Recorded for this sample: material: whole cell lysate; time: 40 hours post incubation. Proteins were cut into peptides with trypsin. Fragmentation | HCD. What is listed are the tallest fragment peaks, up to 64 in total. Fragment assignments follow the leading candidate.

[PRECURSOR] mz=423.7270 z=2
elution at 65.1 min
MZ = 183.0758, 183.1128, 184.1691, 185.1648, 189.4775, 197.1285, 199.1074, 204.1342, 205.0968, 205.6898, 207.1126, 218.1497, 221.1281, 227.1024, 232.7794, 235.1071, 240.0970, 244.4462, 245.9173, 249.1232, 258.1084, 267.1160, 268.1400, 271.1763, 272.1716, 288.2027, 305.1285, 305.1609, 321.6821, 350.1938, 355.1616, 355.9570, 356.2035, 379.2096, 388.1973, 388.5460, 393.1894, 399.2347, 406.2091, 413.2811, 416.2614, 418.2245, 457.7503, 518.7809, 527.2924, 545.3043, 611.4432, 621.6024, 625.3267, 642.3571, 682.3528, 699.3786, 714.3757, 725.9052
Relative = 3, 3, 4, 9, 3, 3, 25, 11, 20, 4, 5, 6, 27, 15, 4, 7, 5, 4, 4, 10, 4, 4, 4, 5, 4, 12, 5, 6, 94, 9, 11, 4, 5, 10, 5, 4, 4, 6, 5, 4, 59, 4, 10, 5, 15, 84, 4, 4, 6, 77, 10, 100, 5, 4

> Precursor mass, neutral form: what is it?
That works out to 845.439 Da: (m/z − 1.00728) × 2.

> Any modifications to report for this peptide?
Negative.

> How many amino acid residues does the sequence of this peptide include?
Residue count: 7.

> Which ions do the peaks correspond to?
mz,ion
199.1074,internal-PE-CO
205.0968,b2
227.1024,internal-PE
240.0970,internal-EQ-H2O
258.1084,internal-EQ
271.1763,y2-NH3
288.2027,y2
321.6821,y5++
350.1938,y6++
355.1616,internal-PEQ
399.2347,y3-NH3
416.2614,y3
527.2924,y4-H2O
545.3043,y4
625.3267,y5-NH3
642.3571,y5
682.3528,y6-NH3
699.3786,y6

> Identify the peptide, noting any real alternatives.
FGPEQIR
Probability: 99%

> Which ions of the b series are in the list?
b2.

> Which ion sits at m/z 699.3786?
At m/z 699.3786 the ion is y6, which denotes the last 6 residues (GPEQIR), charge 1+.